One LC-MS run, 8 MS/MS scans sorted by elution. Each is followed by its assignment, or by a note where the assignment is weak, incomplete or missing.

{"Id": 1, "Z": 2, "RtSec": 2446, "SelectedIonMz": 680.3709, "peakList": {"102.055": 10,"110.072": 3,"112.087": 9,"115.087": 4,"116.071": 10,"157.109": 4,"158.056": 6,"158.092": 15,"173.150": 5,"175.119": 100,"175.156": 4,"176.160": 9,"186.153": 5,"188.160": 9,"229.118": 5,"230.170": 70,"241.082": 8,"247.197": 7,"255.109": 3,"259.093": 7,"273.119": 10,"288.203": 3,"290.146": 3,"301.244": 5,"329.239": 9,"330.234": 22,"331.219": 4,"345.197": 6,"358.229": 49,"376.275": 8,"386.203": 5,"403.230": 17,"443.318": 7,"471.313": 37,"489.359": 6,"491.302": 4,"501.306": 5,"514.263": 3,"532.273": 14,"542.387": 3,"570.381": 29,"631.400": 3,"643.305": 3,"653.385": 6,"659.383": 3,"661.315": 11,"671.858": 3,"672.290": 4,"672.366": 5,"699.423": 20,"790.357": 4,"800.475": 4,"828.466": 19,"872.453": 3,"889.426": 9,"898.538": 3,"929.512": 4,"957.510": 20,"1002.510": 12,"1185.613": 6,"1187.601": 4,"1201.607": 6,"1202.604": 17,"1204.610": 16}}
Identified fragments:
175.12 → y1 +R
290.15 → y2 +D
403.23 → y3 +L
532.27 → y4 +E
661.32 → y5 +E
790.36 → y6 +E
889.43 → y7 +V
1002.51 → y8 +L
358.23 → b1 +(tmt)-Q
471.31 → b2 +L
570.38 → b3 +V
699.42 → b4 +E
828.47 → b5 +E
957.51 → b6 +E
1185.61 → b8 +LD
157.11 → y1-H2O
158.09 → y1-NH3
273.12 → y2-NH3
386.20 → y3-NH3
514.26 → y4-H2O
643.31 → y5-H2O
330.23 → a1
443.32 → a2
542.39 → a3
800.48 → a5
929.51 → a6
671.86 → prec-NH3(2+)
229.12 → internal-VE
241.08 → internal-EE-H2O
259.09 → internal-EE
102.06 → imm E
112.09 → imm R-NH3
230.17 → intact tag
Peptide matches:
1) (tmt)-QLVEEELDR	99%
Mods: a TMT 6/10/11-plex tag on the N-terminus | Elemental formula: C55[13C]4H99N14[15N]O21 | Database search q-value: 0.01

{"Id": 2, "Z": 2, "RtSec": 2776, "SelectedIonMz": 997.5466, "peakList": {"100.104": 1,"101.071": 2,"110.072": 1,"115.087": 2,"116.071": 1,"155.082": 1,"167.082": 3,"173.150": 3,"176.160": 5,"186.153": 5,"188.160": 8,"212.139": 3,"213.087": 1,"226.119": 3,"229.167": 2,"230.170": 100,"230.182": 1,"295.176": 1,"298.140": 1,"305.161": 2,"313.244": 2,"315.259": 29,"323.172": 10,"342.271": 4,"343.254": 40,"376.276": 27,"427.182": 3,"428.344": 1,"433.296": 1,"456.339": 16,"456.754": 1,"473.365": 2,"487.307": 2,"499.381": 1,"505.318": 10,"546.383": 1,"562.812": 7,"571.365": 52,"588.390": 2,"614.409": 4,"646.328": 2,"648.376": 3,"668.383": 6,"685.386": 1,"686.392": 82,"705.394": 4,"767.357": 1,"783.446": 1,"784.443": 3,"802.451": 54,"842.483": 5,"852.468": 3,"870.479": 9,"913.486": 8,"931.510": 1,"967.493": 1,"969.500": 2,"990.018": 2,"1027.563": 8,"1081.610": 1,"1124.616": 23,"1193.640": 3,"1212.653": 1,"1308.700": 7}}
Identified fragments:
376.28 → y1 +K(tmt)
505.32 → y2 +E
648.38 → y3 +E(me)
705.39 → y4 +G
802.45 → y5 +P
1027.56 → y7 +PQ
1124.62 → y8 +P
562.81 → y8(2+)
1308.70 → y10 +PS
343.25 → b1 +(tmt)-I
456.34 → b2 +L
571.37 → b3 +D
686.39 → b4 +D
783.45 → b5 +P
870.48 → b6 +S
487.31 → y2-H2O
784.44 → y5-H2O
913.49 → y6-NH3
1193.64 → y9-H2O
668.38 → b4-H2O
852.47 → b6-H2O
315.26 → a1
428.34 → a2
842.48 → a6
155.08 → internal-PG
213.09 → internal-DP
226.12 → internal-PQ
298.14 → internal-PGE(me)
323.17 → internal-PPQ
427.18 → internal-PGE(me)E
101.07 → imm Q
230.17 → intact tag
Peptide matches:
1) (tmt)-ILDDPSPPQPGE(me)EK(tmt)	90%
Mods: a TMT 6/10/11-plex tag on the N-terminus, methylation on E12 and a TMT 6/10/11-plex tag on K14 | Elemental formula: C83[13C]8H146N18[15N]2O29 | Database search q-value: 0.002

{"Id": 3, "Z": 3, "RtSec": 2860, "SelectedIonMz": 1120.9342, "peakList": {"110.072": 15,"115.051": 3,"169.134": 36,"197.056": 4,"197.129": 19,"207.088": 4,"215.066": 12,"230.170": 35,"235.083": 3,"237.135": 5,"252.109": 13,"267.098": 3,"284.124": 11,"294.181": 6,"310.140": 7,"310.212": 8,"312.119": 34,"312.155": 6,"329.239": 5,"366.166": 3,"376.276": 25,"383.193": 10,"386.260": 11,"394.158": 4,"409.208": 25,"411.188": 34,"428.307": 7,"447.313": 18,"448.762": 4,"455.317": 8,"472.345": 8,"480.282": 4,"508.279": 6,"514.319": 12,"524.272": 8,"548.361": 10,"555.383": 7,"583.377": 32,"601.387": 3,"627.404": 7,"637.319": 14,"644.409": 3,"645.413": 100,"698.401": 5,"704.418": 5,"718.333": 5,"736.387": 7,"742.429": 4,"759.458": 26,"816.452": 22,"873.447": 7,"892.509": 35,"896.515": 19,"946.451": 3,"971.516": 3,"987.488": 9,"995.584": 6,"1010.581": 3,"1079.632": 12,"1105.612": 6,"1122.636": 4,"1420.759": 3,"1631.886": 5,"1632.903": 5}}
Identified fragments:
376.28 → y1 +K(tmt)
447.31 → y2 +A
548.36 → y3 +T
645.41 → y4 +P
759.46 → y5 +N
896.52 → y6 +H
448.76 → y6(2+)
995.58 → y7 +V
1631.89 → y13
816.45 → y13(2+)
1420.76 → b10
627.40 → y4-H2O
742.43 → y5-NH3
294.18 → internal-PPV
310.14 → internal-PPD
310.21 → internal-PVI
312.16 → internal-PVD
409.21 → internal-DPPV
508.28 → internal-PPVDV
637.32 → internal-PPVDVE
110.07 → imm H
230.17 → intact tag
1632.90 → y13 M+1
Peptide matches:
1) (tmt)-NPVIAQDPK(succ)QPPDPPVDVEVHNPTAK(tmt)	40%

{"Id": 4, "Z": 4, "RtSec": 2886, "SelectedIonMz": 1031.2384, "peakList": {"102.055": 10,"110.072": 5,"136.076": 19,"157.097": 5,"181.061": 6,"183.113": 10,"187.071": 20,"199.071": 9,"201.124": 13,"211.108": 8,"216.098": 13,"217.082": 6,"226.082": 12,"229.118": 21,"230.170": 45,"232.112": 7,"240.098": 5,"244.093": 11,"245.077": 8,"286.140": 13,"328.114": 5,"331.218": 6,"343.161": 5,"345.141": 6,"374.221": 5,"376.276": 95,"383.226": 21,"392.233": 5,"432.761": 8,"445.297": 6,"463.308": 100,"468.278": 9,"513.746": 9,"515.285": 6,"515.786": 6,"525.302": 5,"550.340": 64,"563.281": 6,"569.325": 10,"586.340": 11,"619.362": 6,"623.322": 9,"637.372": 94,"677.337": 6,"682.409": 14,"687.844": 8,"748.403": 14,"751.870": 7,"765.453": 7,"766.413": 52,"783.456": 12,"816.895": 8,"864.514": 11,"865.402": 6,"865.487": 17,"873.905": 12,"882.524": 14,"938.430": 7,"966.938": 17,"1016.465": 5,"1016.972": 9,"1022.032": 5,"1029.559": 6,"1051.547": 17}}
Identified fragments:
376.28 → y1 +K(tmt)
463.31 → y2 +S
550.34 → y3 +S
637.37 → y4 +S
766.41 → y5 +E
865.49 → y6 +V
1051.55 → y8 +GE
331.22 → b1 +(tmt)-T
468.28 → b2 +H
569.33 → b3 +T
682.41 → b4 +L
783.46 → b5 +T
392.23 → b5(2+)
882.52 → b6 +V
1029.56 → b7 +M(ox)
515.29 → b7(2+)
623.32 → b9(2+) +TD
687.84 → b10(2+) +E
751.87 → b11(2+) +Q
873.91 → b13(2+) +ED
938.43 → b14(2+) +E
966.94 → b15(2+) +G
1016.47 → b16(2+) +V
445.30 → y2-H2O
619.36 → y4-H2O
748.40 → y5-H2O
765.45 → b5-H2O
383.23 → b5-H2O(2+)
864.51 → b6-H2O
432.76 → b6-H2O(2+)
157.10 → internal-GV
183.11 → internal-TV-H2O
187.07 → internal-EG
199.07 → internal-TD-H2O
201.12 → internal-TV
211.11 → internal-EV-H2O
216.10 → internal-TN
217.08 → internal-TD
226.08 → internal-NE-H2O
229.12 → internal-EV
244.09 → internal-NE
245.08 → internal-DE
286.14 → internal-EGV
343.16 → internal-NEV
345.14 → internal-TNE
102.06 → imm E
110.07 → imm H
136.08 → imm Y
230.17 → intact tag
515.79 → b7(2+) M+1
1016.97 → b16(2+) M+1
Peptide matches:
1) (tmt)-THTLTVM(ox)TDEQEDEGVYTC(cam)VATNEVGEVESSSK(tmt) via the M+2 peak	95%
2) (tmt)-THTLTVM(ox)TDEQEDEGVYTC(cam)VATN(deam)EVGEVESSSK(tmt) via the M+1 peak	5%
Deamidation and a 13C precursor both add about 1 Da.
Mods: a TMT 6/10/11-plex tag on the N-terminus, oxidation on M7, carbamidomethylation on C19 and a TMT 6/10/11-plex tag on K33 | Elemental formula: C165[13C]8H277N41[15N]2O68S2 | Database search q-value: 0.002

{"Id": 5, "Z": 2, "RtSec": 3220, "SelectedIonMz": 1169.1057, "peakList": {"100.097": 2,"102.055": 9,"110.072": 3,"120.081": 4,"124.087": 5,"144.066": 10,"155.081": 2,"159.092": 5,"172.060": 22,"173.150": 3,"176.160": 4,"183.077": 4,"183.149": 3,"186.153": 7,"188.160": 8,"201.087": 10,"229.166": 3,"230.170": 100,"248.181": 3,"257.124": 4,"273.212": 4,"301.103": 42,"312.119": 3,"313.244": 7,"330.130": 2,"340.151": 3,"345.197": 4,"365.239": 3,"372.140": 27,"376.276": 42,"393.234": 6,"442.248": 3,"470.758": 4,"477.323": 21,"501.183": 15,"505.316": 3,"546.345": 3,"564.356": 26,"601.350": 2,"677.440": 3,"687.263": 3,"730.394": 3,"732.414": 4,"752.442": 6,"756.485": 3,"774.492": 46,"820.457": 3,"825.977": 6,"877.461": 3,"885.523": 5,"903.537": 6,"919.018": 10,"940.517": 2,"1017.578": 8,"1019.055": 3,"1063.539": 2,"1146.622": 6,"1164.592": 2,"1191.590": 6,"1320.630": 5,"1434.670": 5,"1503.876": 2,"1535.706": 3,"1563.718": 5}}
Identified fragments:
376.28 → y1 +K(tmt)
477.32 → y2 +T
564.36 → y3 +S
677.44 → y4 +L
774.49 → y5 +P
903.54 → y6 +E
1017.58 → y7 +N
1146.62 → y8 +E
1191.59 → b7
1320.63 → b8 +E
1434.67 → b9 +N
1563.72 → b10 +E
546.35 → y3-H2O
756.49 → y5-H2O
885.52 → y6-H2O
273.21 → a1
312.12 → internal-EAE-H2O
330.13 → internal-EAE
102.06 → imm E
120.08 → imm F
159.09 → imm W
230.17 → intact tag
Peptide matches:
1) (tmt)-AEAEWFK(succ)ENEPLSTK(tmt)	90%
Mods: a TMT 6/10/11-plex tag on the N-terminus, succinylation on K7 and a TMT 6/10/11-plex tag on K15 | Elemental formula: C100[13C]8H163N21[15N]2O34 | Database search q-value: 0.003

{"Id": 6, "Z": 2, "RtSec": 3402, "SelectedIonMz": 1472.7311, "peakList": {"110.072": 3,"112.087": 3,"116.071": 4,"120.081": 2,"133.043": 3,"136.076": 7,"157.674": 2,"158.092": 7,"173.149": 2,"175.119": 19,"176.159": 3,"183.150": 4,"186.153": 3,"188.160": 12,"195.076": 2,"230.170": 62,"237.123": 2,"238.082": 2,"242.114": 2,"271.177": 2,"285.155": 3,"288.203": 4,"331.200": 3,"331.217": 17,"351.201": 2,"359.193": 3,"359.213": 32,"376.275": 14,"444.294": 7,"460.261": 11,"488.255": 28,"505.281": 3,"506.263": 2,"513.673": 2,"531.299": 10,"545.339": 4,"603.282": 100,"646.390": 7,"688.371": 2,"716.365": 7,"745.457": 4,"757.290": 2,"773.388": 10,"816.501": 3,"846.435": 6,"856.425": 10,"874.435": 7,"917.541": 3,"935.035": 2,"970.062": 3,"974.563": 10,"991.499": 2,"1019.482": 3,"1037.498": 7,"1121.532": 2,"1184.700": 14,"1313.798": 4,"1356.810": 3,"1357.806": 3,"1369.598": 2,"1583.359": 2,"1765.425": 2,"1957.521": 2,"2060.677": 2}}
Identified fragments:
175.12 → y1 +R
288.20 → y2 +L
444.29 → y4 +GV
545.34 → y5 +T
646.39 → y6 +T
745.46 → y7 +V
816.50 → y8 +A
917.54 → y9 +T
974.56 → y10 +G
1184.70 → y12 +PL
359.21 → b1 +(tmt)-E
488.26 → b2 +E
603.28 → b3 +D
716.37 → b4 +L
773.39 → b5 +G
874.44 → b6 +T
1037.50 → b7 +Y
158.09 → y1-NH3
271.18 → y2-NH3
856.43 → b6-H2O
1019.48 → b7-H2O
331.22 → a1
460.26 → a2
688.37 → a4
846.44 → a6
359.19 → internal-VTTG
112.09 → imm R-NH3
133.04 → imm C(cam)
136.08 → imm Y
230.17 → intact tag
Peptide matches:
1) (tmt)-EEDLGTYTC(cam)C(cam)VSNPLGTAVTTGVLR via the M+2 peak	98%
Mods: a TMT 6/10/11-plex tag on the N-terminus, carbamidomethylation on C9 and carbamidomethylation on C10 | Elemental formula: C121[13C]4H205N32[15N]O44S2 | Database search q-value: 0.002

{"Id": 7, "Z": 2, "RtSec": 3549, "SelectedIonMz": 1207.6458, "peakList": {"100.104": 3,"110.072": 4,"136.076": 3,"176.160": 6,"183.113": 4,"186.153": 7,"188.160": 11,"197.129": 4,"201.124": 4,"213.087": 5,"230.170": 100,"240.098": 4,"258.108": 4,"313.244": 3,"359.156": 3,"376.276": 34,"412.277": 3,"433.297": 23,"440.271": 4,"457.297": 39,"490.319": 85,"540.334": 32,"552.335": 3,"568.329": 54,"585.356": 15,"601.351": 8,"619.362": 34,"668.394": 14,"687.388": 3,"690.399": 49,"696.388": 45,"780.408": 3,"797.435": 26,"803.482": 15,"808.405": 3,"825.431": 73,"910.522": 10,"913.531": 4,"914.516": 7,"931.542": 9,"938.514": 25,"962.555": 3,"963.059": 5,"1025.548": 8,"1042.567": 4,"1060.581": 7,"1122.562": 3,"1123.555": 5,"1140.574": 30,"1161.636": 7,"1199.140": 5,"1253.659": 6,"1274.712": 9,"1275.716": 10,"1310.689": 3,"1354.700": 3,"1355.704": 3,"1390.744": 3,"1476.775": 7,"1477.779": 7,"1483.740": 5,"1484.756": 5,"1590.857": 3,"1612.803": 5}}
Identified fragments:
376.28 → y1 +K(tmt)
433.30 → y2 +G
490.32 → y3 +G
619.36 → y4 +E
690.40 → y5 +A
803.48 → y6 +I
931.54 → y7 +Q
1060.58 → y8 +E
1161.64 → y9 +T
1274.71 → y10 +L
1476.78 → y12 +SD
457.30 → b2 +(tmt)-NL
585.36 → b3 +Q
696.39 → b4 +Q(-nh3)
825.43 → b5 +E
938.51 → b6 +I
1025.55 → b7 +S
1140.57 → b8 +D
1253.66 → b9 +L
1354.70 → b10 +T
1483.74 → b11 +E
601.35 → y4-H2O
913.53 → y7-H2O
914.52 → y7-NH3
1042.57 → y8-H2O
440.27 → b2-NH3
568.33 → b3-NH3
808.41 → b5-NH3
1122.56 → b8-H2O
1123.56 → b8-NH3
668.39 → a4
797.44 → a5
910.52 → a6
1199.14 → prec-NH3(2+)
183.11 → internal-IS-H2O
201.12 → internal-IS
240.10 → internal-QQ(-nh3)
258.11 → internal-EQ
359.16 → internal-TEQ
230.17 → intact tag
1275.72 → y10 M+1
1355.70 → b10 M+1
1477.78 → y12 M+1
Peptide matches:
1) (tmt)-NLQQ(-nh3)EISDLTEQIAEGGK(tmt)	45%
2) (tmt)-NLQ(-nh3)QEISDLTEQIAEGGK(tmt)	30%
These differ only in where the modification sits.

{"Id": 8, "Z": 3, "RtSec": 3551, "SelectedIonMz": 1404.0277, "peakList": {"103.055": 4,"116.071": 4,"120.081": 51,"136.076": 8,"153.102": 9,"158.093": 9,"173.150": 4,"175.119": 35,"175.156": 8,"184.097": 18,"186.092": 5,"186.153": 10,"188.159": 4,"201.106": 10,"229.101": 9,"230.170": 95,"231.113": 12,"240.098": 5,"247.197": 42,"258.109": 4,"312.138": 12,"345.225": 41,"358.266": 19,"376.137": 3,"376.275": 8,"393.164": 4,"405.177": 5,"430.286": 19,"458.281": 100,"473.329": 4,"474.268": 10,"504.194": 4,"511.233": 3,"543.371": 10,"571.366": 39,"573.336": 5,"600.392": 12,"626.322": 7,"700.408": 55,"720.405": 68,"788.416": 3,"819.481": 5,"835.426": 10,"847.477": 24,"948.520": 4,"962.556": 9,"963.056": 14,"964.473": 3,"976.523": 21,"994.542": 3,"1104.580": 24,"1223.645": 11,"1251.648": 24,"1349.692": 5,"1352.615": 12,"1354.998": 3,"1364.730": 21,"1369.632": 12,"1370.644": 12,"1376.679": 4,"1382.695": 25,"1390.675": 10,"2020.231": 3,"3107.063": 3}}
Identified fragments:
175.12 → y1 +R
345.23 → y3 +GL
474.27 → y4 +E
573.34 → y5 +V
720.41 → y6 +F
835.43 → y7 +D
964.47 → y8 +E
1369.63 → y12
458.28 → b1 +(tmt)-K(succ)
571.37 → b2 +I
700.41 → b3 +E
847.48 → b4 +F
976.52 → b5 +E
1104.58 → b6 +Q
1251.65 → b7 +F
626.32 → b7(2+)
1364.73 → b8 +L
158.09 → y1-NH3
1352.62 → y12-NH3
430.29 → a1
543.37 → a2
819.48 → a4
948.52 → a5
1223.65 → a7
240.10 → internal-EQ-H2O
258.11 → internal-EQ
376.14 → internal-PM(ox)M
405.18 → internal-FEQ
504.19 → internal-PM(ox)MQ
120.08 → imm F
136.08 → imm Y
230.17 → intact tag
1370.64 → y12 M+1
Peptide matches:
1) (tmt)-K(succ)IEFEQFLPM(ox)MQAISN(deam)NK(tmt)DQGGYEDFVEGLR via the M+1 peak	25%
2) (tmt)-K(succ)IEFEQFLPM(ox)MQAISNNK(tmt)DQGGYEDFVEGLR via the M+2 peak	20%
3) (tmt)-K(succ)IEFEQFLPM(ox)MQAISNN(deam)K(tmt)DQGGYEDFVEGLR via the M+1 peak	20%
4) (tmt)-K(succ)IEFEQFLPMM(ox)QAISNNK(tmt)DQGGYEDFVEGLR via the M+2 peak	15%

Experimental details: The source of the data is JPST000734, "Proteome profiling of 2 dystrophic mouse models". Species sampled: Mus musculus. The sample: strain: C57BL/6 background; material: tibialis anterior muscle; health: mixed: healthy and Duchenne muscular dystrophy models; time: 16 weeks of age; multiplexed genotypes: wild type, mdx, mdx52 (3 mice each); fraction: IEF fraction 19. Cleavage enzyme: trypsin. Spectra were recorded on Q Exactive using HCD fragmentation.